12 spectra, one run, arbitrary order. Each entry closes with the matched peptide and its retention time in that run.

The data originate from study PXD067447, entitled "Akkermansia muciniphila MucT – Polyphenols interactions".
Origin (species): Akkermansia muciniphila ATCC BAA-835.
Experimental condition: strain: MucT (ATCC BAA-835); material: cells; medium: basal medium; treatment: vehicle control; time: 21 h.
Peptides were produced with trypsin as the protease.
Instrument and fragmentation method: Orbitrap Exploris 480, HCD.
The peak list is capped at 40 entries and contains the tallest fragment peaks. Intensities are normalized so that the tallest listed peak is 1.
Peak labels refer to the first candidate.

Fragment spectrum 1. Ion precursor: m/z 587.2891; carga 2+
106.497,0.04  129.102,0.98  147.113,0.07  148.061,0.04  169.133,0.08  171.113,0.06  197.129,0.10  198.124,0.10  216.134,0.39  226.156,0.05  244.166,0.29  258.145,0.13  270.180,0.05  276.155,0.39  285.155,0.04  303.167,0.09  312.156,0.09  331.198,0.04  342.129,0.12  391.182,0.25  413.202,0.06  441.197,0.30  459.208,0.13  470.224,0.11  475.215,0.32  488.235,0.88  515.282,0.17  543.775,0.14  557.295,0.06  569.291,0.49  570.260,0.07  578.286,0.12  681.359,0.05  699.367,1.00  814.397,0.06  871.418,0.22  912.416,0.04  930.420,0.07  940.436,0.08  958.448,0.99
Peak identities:
| m/z | ion |
|---|---|
| 147.113 | y1 +K |
| 244.166 | y2 +P |
| 331.198 | y3 +S |
| 515.282 | y5 +PS |
| 699.367 | y7 +PS |
| 814.397 | y8 +D |
| 871.418 | y9 +G |
| 958.448 | y10 +S |
| 543.775 | y11 2+ +K |
| 216.134 | b2 +SK |
| 303.167 | b3 +S |
| 475.215 | b5 +GD |
| 930.420 | b10 |
| 129.102 | y1-H2O |
| 226.156 | y2-H2O |
| 681.359 | y7-H2O |
| 940.436 | y10-H2O |
| 198.124 | b2-H2O |
| 285.155 | b3-H2O |
| 578.286 | prec-H2O 2+ |
Sequence: SKSGDPSPSSPK (confident)
Elution time: 6.7 minutes

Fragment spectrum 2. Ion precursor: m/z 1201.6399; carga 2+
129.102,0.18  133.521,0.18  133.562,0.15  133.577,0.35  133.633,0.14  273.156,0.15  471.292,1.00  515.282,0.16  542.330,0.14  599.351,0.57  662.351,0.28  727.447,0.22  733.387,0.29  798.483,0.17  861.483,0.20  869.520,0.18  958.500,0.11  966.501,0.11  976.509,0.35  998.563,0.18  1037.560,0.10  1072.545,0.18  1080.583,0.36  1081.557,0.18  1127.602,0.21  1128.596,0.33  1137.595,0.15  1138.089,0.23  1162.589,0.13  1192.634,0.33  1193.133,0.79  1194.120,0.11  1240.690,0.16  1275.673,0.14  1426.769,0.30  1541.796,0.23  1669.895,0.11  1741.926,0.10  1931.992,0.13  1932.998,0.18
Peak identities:
| m/z | ion |
|---|---|
| 471.292 | y4 |
| 542.330 | y5 +A |
| 599.351 | y6 +G |
| 727.447 | y7 +K |
| 798.483 | y8 +A |
| 869.520 | y9 +A |
| 998.563 | y10 +E |
| 1127.602 | y11 +E |
| 1240.690 | y12 +L |
| 1426.769 | y13 +W |
| 1541.796 | y14 +D |
| 1669.895 | y15 +K |
| 1080.583 | y20 2+ |
| 515.282 | b5 |
| 662.351 | b6 +F |
| 733.387 | b7 +A |
| 861.483 | b8 +K |
| 976.509 | b9 +D |
| 1162.589 | b10 +W |
| 1275.673 | b11 +L |
| 1931.992 | b18 |
| 966.501 | b18 2+ |
| 1128.596 | b21 2+ +PNL |
| 129.102 | y1-H2O |
| 958.500 | b9-H2O |
| 1192.634 | prec-H2O 2+ |
| 1193.133 | prec-NH3 2+ |
| 273.156 | int SGK |
| 1932.998 | b18 isotope |
Sequence: IESGKFAKDWLEEAAKGAPNLK (confident)
Elution time: 31.9 minutes

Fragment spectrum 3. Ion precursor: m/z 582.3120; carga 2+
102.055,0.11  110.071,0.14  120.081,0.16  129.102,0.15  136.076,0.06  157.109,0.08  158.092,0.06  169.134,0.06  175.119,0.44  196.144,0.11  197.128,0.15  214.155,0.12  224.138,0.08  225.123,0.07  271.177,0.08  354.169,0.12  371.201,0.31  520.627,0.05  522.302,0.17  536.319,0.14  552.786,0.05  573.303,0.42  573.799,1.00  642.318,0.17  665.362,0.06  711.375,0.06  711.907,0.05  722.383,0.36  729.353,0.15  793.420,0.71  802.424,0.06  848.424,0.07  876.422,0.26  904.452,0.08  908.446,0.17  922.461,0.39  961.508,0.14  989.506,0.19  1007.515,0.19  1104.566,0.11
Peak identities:
| m/z | ion |
|---|---|
| 175.119 | y1 +R |
| 522.302 | y4 +SFL |
| 722.383 | y6 +AE |
| 793.420 | y7 +A |
| 908.446 | y8 +D |
| 1007.515 | y9 +V |
| 371.201 | b3 +RVD |
| 642.318 | b6 +AAE |
| 729.353 | b7 +S |
| 876.422 | b8 +F |
| 989.506 | b9 +L |
| 157.109 | y1-H2O |
| 158.092 | y1-NH3 |
| 271.177 | y2-NH3 |
| 848.424 | a8 |
| 961.508 | a9 |
| 573.303 | prec-H2O 2+ |
| 573.799 | prec-NH3 2+ |
| 102.055 | imm(E) |
| 120.081 | imm(F) |
Sequence: RVDAAESFLR (confident)
Elution time: 21.8 minutes

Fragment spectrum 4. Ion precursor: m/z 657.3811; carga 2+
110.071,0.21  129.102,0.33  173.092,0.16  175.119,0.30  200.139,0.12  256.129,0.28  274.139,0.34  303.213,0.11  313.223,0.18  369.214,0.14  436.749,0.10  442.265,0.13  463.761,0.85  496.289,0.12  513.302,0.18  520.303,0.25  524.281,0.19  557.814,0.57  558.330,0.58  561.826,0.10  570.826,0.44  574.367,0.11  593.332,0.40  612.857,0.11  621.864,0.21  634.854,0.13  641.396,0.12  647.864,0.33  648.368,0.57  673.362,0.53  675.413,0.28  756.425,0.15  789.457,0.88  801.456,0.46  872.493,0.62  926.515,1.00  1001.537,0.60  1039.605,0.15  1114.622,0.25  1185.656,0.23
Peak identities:
| m/z | ion |
|---|---|
| 558.330 | y6 |
| 673.362 | y7 +D |
| 801.456 | y8 +K |
| 872.493 | y9 +A |
| 436.749 | y9 2+ |
| 1001.537 | y10 +E |
| 1114.622 | y11 +I |
| 557.814 | y11 2+ |
| 1185.656 | y12 +A |
| 593.332 | y12 2+ |
| 200.139 | b2 +KA |
| 313.223 | b3 +I |
| 442.265 | b4 +E |
| 513.302 | b5 +A |
| 641.396 | b6 +K |
| 756.425 | b7 +D |
| 612.857 | b12 2+ |
| 648.368 | prec-H2O 2+ |
Sequence: KAIEAKDGAALRA (confident)
Elution time: 9.8 minutes

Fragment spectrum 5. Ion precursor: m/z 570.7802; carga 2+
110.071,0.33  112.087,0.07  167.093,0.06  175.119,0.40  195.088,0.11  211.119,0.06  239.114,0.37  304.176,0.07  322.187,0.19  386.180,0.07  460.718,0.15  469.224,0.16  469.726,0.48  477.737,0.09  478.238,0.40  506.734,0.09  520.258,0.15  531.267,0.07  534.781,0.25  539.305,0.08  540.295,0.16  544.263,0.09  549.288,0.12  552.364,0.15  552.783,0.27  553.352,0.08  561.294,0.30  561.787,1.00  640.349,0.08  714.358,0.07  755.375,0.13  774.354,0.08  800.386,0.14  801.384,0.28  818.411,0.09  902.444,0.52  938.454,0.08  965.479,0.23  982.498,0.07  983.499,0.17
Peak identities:
| m/z | ion |
|---|---|
| 640.349 | y5 |
| 755.375 | y6 +D |
| 902.444 | y7 +F |
| 520.258 | y8 2+ +H |
| 239.114 | b2 +TH |
| 386.180 | b3 +F |
| 211.119 | a2 |
| 110.071 | imm(H) |
| 112.087 | imm(R-NH3) |
Sequence: THFDEAHRK (confident)
Elution time: 6.8 minutes

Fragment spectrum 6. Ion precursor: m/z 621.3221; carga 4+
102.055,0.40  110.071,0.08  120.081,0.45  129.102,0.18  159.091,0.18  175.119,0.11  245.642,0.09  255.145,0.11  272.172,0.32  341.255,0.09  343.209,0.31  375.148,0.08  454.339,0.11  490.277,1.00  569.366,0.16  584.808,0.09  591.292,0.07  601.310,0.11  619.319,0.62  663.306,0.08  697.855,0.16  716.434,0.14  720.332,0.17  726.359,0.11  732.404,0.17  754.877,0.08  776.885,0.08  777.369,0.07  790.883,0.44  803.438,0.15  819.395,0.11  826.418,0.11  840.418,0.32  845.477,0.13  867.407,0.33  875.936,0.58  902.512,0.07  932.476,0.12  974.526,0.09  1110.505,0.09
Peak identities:
| m/z | ion |
|---|---|
| 175.119 | y1 +R |
| 272.172 | y2 +P |
| 343.209 | y3 +A |
| 490.277 | y4 +F |
| 245.642 | y4 2+ |
| 619.319 | y5 +E |
| 732.404 | y6 +L |
| 803.438 | y7 +A |
| 902.512 | y8 +V |
| 584.808 | y10 2+ +HE |
| 697.855 | y12 2+ +PE |
| 754.877 | y13 2+ +N |
| 819.395 | y14 2+ +E |
| 341.255 | b3 +KLV |
| 454.339 | b4 +I |
| 569.366 | b5 +D |
| 716.434 | b6 +F |
| 845.477 | b7 +E |
| 974.526 | b8 +E |
| 726.359 | b12 2+ |
| 790.883 | b13 2+ +E |
| 840.418 | b14 2+ +V |
| 875.936 | b15 2+ +A |
| 932.476 | b16 2+ +L |
| 255.145 | y2-NH3 |
| 601.310 | y5-H2O |
| 663.306 | int PEHEVA |
| 102.055 | imm(E) |
| 110.071 | imm(H) |
| 120.081 | imm(F) |
Sequence: KLVIDFEENPEHEVALEFAPR (confident)
Elution time: 36.6 minutes

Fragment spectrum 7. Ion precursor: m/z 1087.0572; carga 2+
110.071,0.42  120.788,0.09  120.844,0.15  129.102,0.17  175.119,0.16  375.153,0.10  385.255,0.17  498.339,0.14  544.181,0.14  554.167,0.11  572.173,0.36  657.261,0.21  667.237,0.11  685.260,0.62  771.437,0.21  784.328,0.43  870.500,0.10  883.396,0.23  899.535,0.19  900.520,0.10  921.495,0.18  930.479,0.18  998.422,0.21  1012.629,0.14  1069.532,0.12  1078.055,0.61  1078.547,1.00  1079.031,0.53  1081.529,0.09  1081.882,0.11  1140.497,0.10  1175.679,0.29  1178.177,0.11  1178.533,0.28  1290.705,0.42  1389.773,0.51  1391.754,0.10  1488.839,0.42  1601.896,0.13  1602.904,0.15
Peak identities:
| m/z | ion |
|---|---|
| 175.119 | y1 +R |
| 385.255 | y3 +PL |
| 498.339 | y4 +L |
| 771.437 | y7 +SGE |
| 899.535 | y8 +K |
| 1175.679 | y10 +YL |
| 1290.705 | y11 +D |
| 1389.773 | y12 +V |
| 1488.839 | y13 +V |
| 921.495 | y16 2+ +CHL |
| 572.173 | b5 |
| 685.260 | b6 +L |
| 784.328 | b7 +V |
| 883.396 | b8 +V |
| 998.422 | b9 +D |
| 554.167 | b5-H2O |
| 544.181 | a5 |
| 657.261 | a6 |
| 1078.055 | prec-H2O 2+ |
| 110.071 | imm(H) |
| 1078.547 | prec-H2O 2+ isotope |
Sequence: ESDCHLVVDYLKSGELPLR (confident)
Elution time: 36.9 minutes

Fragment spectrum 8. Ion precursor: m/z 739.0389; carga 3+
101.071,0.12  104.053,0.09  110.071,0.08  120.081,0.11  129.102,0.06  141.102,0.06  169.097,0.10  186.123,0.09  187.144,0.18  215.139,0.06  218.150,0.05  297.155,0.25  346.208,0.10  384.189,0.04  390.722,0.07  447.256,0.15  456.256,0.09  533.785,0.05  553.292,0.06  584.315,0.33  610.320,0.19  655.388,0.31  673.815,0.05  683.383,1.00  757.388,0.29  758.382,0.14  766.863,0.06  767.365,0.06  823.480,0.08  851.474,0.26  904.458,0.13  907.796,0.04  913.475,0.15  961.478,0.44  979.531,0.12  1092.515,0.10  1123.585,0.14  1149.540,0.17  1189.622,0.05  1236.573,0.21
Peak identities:
| m/z | ion |
|---|---|
| 218.150 | y2 +AK |
| 346.208 | y4 +GA |
| 447.256 | y5 +T |
| 610.320 | y6 +Y |
| 757.388 | y7 +F |
| 904.458 | y8 +F |
| 961.478 | y9 +G |
| 1092.515 | y10 +M |
| 1149.540 | y11 +G |
| 1236.573 | y12 +S |
| 766.863 | y15 2+ +PAQ |
| 456.256 | b4 |
| 584.315 | b5 +Q |
| 683.383 | b6 +V |
| 390.722 | b7 2+ +P |
| 851.474 | b8 +A |
| 979.531 | b9 +Q |
| 533.785 | b10 2+ +S |
| 1123.585 | b11 +G |
| 129.102 | y1-H2O |
| 673.815 | y13-H2O 2+ |
| 553.292 | b11-H2O 2+ |
| 655.388 | a6 |
| 823.480 | a8 |
| 141.102 | int PA-CO |
| 169.097 | int PA |
| 297.155 | int PAQ |
| 384.189 | int PAQS |
| 101.071 | imm(Q) |
| 104.053 | imm(M) |
| 120.081 | imm(F) |
| 767.365 | y15 2+ isotope |
Sequence: LRADQVPAQSGMGFFYTGAAK (confident)
Elution time: 31.0 minutes

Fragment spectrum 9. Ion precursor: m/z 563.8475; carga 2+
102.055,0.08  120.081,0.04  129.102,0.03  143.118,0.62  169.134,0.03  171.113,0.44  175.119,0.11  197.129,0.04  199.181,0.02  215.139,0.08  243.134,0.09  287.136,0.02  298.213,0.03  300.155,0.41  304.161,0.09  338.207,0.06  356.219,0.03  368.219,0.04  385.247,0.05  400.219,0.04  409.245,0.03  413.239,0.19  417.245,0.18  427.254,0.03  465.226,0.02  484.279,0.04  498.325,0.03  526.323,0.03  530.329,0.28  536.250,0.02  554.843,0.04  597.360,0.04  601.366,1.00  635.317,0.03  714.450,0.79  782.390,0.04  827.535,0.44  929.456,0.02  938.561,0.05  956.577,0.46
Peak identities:
| m/z | ion |
|---|---|
| 175.119 | y1 +R |
| 304.161 | y2 +E |
| 417.245 | y3 +L |
| 530.329 | y4 +L |
| 601.366 | y5 +A |
| 714.450 | y6 +I |
| 827.535 | y7 +L |
| 956.577 | y8 +E |
| 171.113 | b2 +GI |
| 300.155 | b3 +E |
| 413.239 | b4 +L |
| 526.323 | b5 +I |
| 597.360 | b6 +A |
| 287.136 | y2-NH3 |
| 400.219 | y3-NH3 |
| 938.561 | y8-H2O |
| 143.118 | a2 |
| 385.247 | a4 |
| 498.325 | a5 |
| 554.843 | prec-H2O 2+ |
| 215.139 | int IE-CO |
| 243.134 | int IE |
| 298.213 | int LIA |
| 338.207 | int IEL-H2O |
| 356.219 | int IEL |
| 427.254 | int ELIA |
| 102.055 | imm(E) |
Sequence: GIELIALLER (confident)
Elution time: 46.1 minutes

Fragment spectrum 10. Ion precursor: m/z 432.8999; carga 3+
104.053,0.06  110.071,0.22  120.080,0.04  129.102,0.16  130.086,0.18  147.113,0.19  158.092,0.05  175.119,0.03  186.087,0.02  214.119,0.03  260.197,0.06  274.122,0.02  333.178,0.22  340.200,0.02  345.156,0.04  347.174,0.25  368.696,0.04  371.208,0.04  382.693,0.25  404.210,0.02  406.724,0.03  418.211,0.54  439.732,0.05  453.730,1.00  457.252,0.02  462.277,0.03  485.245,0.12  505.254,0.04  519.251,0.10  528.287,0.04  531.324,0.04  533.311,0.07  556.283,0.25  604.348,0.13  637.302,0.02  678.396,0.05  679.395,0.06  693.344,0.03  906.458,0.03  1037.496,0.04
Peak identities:
| m/z | ion |
|---|---|
| 147.113 | y1 +K |
| 260.197 | y2 +I |
| 462.277 | y4 +AM |
| 533.311 | y5 +A |
| 604.348 | y6 +A |
| 371.208 | y7 2+ +H |
| 406.724 | y8 2+ +A |
| 485.245 | b4 |
| 556.283 | b5 +A |
| 693.344 | b6 +H |
| 347.174 | b6 2+ |
| 382.693 | b7 2+ +A |
| 418.211 | b8 2+ +A |
| 906.458 | b9 +A |
| 453.730 | b9 2+ |
| 1037.496 | b10 +M |
| 519.251 | b10 2+ |
| 129.102 | y1-H2O |
| 130.086 | y1-NH3 |
| 457.252 | a4 |
| 528.287 | a5 |
| 214.119 | int AAA |
| 274.122 | int AAM |
| 345.156 | int AAAM |
| 104.053 | imm(M) |
| 110.071 | imm(H) |
Sequence: ARQEAHAAAMIK (confident)
Elution time: 8.6 minutes

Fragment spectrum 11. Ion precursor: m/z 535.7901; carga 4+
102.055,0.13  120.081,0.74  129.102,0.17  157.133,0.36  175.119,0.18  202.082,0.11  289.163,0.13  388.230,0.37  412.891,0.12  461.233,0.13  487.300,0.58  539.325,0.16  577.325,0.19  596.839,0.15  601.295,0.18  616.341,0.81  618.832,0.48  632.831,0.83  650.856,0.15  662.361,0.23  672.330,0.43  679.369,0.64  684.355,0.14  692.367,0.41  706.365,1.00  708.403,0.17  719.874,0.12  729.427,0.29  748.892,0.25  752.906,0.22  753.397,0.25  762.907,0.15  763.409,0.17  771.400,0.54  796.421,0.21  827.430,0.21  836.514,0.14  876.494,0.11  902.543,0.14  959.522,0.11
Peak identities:
| m/z | ion |
|---|---|
| 175.119 | y1 +R |
| 289.163 | y2 +N |
| 388.230 | y3 +V |
| 487.300 | y4 +V |
| 616.341 | y5 +E |
| 729.427 | y6 +I |
| 876.494 | y7 +F |
| 461.233 | b7 2+ |
| 632.831 | b10 2+ +FPV |
| 706.365 | b11 2+ +F |
| 762.907 | b12 2+ +I |
| 827.430 | b13 2+ +E |
| 102.055 | imm(E) |
| 120.081 | imm(F) |
| 763.409 | b12 2+ isotope |
Sequence: NREIDRHFPVFIEVVNR (confident)
Likely interfering peptide: ETRVDAVLSNSFGFGGHNSSVIVKR, charge 5, m/z 536.08; its peaks: b5 601.295, b6 672.330, b7 771.400, y8 902.543
Elution time: 29.1 minutes

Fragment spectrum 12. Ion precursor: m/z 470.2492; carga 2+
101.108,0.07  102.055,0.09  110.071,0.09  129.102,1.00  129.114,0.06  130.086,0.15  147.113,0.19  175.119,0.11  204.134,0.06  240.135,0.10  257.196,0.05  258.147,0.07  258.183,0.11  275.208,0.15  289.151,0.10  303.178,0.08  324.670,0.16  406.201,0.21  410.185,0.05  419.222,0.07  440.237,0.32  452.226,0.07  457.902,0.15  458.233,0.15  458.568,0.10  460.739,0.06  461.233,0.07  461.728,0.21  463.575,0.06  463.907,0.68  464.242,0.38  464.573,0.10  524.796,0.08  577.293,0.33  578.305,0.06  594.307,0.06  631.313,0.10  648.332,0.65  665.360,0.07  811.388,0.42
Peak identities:
| m/z | ion |
|---|---|
| 175.119 | y1 +R |
| 303.178 | y2 +Q |
| 440.237 | y3 +H |
| 577.293 | y4 +H |
| 289.151 | y4 2+ |
| 648.332 | y5 +A |
| 324.670 | y5 2+ |
| 811.388 | y6 +Y |
| 406.201 | y6 2+ |
| 101.108 | a1 |
| 110.071 | imm(H) |
| 129.114 | imm(R) |
Sequence: KYAHHQR (confident)
Elution time: 5.2 minutes